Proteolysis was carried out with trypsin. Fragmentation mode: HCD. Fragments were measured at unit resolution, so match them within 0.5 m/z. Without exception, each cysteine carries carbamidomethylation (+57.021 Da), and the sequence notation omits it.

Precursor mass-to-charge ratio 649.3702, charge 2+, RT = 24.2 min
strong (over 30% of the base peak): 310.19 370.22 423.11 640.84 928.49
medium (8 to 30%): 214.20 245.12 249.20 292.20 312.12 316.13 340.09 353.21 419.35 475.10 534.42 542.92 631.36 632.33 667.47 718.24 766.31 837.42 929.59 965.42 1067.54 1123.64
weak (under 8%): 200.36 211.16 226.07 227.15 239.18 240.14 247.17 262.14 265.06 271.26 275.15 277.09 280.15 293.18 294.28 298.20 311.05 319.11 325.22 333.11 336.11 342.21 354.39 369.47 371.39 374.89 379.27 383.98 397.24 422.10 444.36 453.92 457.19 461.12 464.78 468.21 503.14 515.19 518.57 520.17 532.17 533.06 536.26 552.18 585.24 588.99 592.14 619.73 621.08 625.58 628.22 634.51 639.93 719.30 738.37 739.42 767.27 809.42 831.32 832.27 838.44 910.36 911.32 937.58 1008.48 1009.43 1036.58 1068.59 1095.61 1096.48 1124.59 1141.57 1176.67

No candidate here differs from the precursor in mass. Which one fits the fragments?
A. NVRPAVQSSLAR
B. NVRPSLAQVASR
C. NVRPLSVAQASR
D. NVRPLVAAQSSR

Result: C, NVRPLSVAQASR. The counts of b and y ions that match are 10 for A, 18 for B, 23 for C and 16 for D.

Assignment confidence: 99%
Peak annotations:
262.14: y2+
333.11: y3+
461.12: y4+
532.17: y5+
631.36: y6+
718.24: y7+
928.49: y9+
542.92: y10++
214.20: b2+
370.22: b3+
667.47: b6+
766.31: b7+
837.42: b8+
419.35: b8++
965.42: b9+
1036.58: b10+
1123.64: b11+
245.12: y2-NH3+
515.19: y5-NH3+
1067.54: y10-NH3+
353.21: b3-NH3+
342.21: a3+
316.13: y3-NH3+ or y6++
640.84: parent-H2O++
371.39: b3+ 13C
533.06: y5+ 13C
632.33: y6+ 13C
719.30: y7+ 13C
767.27: b7+ 13C
838.44: b8+ 13C
929.59: y9+ 13C
1068.59: y10-NH3+ 13C
1124.59: b11+ 13C